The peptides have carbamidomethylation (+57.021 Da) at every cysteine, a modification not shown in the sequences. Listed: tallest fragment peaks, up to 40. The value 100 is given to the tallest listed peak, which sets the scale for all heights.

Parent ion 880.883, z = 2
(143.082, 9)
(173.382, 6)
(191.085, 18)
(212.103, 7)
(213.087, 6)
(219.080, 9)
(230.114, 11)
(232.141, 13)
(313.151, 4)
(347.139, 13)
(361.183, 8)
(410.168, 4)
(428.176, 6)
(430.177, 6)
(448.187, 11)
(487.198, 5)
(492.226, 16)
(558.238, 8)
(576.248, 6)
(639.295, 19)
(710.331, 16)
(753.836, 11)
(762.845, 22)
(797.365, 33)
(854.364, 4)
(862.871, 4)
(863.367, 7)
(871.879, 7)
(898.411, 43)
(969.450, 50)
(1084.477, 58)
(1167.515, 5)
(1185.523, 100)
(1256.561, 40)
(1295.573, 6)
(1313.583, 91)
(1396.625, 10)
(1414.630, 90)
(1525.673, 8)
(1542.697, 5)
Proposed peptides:
* SMQTGATDATSAFMEGR | high, 99%
Modified residues: none
Elemental formula: C70H113N21O28S2
Calculated monoisotopic mass: 1759.7505 Da
Share of listed intensity explained: 93%
Backbone bonds with an ion: 14 of 16
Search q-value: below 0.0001
Taxon: Ferrimicrobium acidiphilum
Precursor neutral mass: 1759.751 Da
Residues whose order the peaks leave open: S1-M2, G16-R17
Assigned peaks:
y2: 232.141
y3: 361.183
y4: 492.226
y5: 639.295
y6: 710.331
y7: 797.365
y8: 898.411
y9: 969.450
y10: 1084.477
y11: 1185.523
y12: 1256.561
y13: 1313.583
y14: 1414.630
y15: 1542.697
b2: 219.080
b3: 347.139
b4: 448.187
b6: 576.248
b9: 863.367
y11-H2O: 1167.515
y13-H2O: 1295.573
y14-H2O: 1396.625
y15-NH3: 1525.673
y15-H2O(2+): 762.845
b4-H2O: 430.177
b5-H2O: 487.198
b6-H2O: 558.238
a2: 191.085
precursor-H2O(2+): 871.879
QT-H2O internal: 212.103
QT internal: 230.114

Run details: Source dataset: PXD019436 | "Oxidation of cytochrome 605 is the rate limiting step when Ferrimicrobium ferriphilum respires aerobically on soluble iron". Organism(s): Ferrimicrobium acidiphilum DSM 19497. The sample: strain: DSM 19497; material: cells. The peptides result from digestion with trypsin. The peptide ions were fragmented by HCD; the mass spectrometer was Orbitrap Fusion.